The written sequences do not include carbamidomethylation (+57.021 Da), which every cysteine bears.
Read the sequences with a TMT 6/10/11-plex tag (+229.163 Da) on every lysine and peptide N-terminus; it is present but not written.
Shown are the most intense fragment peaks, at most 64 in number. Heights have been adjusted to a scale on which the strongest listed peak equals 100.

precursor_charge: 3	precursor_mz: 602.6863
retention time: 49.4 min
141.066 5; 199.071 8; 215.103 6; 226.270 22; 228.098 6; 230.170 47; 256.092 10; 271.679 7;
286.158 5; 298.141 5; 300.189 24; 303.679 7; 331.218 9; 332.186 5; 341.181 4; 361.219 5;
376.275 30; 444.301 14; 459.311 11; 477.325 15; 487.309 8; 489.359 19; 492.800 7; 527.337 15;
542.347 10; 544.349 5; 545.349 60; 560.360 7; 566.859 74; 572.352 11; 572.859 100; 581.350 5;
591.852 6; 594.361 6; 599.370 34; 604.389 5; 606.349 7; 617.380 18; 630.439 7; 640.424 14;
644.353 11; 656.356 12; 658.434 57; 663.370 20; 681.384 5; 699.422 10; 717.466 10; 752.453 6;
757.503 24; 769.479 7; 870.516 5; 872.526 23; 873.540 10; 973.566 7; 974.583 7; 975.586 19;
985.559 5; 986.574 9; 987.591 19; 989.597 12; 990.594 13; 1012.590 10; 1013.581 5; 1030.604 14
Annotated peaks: nothing assigned
Potential peptides: unknown

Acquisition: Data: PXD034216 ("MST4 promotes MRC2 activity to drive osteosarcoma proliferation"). Organism: Homo sapiens. Proteolysis was carried out with trypsin. Instrument: Orbitrap Fusion (fragmentation by HCD).